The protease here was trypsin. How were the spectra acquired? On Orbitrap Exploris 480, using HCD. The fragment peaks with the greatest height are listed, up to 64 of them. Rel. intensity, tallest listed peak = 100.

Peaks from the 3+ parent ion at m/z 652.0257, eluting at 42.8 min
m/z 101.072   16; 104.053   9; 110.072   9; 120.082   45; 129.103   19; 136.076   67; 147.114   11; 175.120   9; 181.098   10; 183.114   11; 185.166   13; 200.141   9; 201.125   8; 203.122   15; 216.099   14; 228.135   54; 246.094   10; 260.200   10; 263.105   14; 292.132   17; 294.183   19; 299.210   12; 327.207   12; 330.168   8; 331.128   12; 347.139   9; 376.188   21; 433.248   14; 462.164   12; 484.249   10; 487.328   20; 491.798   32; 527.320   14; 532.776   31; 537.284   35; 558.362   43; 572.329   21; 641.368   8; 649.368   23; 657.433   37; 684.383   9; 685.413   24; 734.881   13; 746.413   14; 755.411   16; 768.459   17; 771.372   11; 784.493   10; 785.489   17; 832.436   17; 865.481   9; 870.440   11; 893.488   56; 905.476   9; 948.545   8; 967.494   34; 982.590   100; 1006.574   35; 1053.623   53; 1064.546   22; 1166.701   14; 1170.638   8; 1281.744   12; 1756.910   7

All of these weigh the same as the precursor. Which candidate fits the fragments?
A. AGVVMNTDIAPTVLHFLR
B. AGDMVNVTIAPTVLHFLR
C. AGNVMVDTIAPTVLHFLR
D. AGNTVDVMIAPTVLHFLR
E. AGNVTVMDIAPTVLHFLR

Selected: A, AGVVMNTDIAPTVLHFLR.

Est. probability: 0.99
Ion assignments: a2 (101.07) | M immonium (104.05) | H immonium (110.07) | F immonium (120.08) | y1 (175.12) | a3 (200.14) | b3 (228.14) | a4 (299.21) | b4 (327.21) | int(TDI) (330.17) | int(NTD) (331.13) | int(MNT) (347.14) | int(MNTD) (462.16) | y8²⁺ (491.80) | y9²⁺ (527.32) | y4 (572.33) | y11²⁺ (641.37) | y5 (685.41) | y6 (784.49) | y8 (982.59) | y9 (1053.62) | y10 (1166.70) | y11 (1281.74)
Likely also present: VLGLHEPFLYQVAGAVIK/3 at m/z 652.05, with y1 (147.11) | y2 (260.20) | y5 (487.33) | y6 (558.36) | b6 (649.37) | y7 (657.43) | y8 (785.49) | b8 (893.49) | b9 (1006.57)